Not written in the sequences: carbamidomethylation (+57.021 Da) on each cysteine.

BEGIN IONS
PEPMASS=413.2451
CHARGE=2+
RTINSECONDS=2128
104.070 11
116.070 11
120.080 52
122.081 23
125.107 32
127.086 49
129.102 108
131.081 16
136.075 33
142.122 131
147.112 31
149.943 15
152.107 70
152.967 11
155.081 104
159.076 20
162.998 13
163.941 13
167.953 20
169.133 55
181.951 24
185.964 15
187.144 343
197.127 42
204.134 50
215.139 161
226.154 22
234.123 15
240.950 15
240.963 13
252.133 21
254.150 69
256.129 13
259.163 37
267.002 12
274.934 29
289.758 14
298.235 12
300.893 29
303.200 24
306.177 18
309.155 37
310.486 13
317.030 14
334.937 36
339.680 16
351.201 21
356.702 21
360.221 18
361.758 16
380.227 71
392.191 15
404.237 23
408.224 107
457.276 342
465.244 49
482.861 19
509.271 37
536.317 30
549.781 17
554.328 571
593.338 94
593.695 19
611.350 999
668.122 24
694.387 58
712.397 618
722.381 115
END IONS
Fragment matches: 611.350 [y7]; 712.397 [y8]; 554.328 [y6]; 187.144 [a2]; 457.276 [y5]; 215.139 [b2]; 129.102 [y1-H2O]; 408.224 [internal-PPGVG]; 155.081 [internal-GP]; 254.150 [b3-H2O]; 694.387 [y8-H2O]; 204.134 [y2]; 127.086 [internal-GP-CO]; 197.127 [b2-H2O]; 309.155 [internal-GPPG]; 147.112 [y1]; 303.200 [y3]; 404.237 [p-H2O^2]; 252.133 [internal-GPP]; 351.201 [b4-H2O]; 356.702 [y8^2]; 159.076 [internal-TG]; 306.177 [y7^2]; 360.221 [y4]; 131.081 [internal-TG-CO]; 256.129 [internal-TGP]
Possible identities:
  LTGPPGVGK | 99%
Modifications: none | Precursor mass error: +0.1 ppm | Share of listed intensity explained: 75% | Neutral mass: 824.476 Da | Residues the ladder does not order: none

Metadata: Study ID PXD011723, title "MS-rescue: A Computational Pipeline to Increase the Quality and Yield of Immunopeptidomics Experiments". The specimen is from Homo sapiens. Protease digestion: not performed. The mass spectrometer used for acquisition was Orbitrap Fusion Lumos.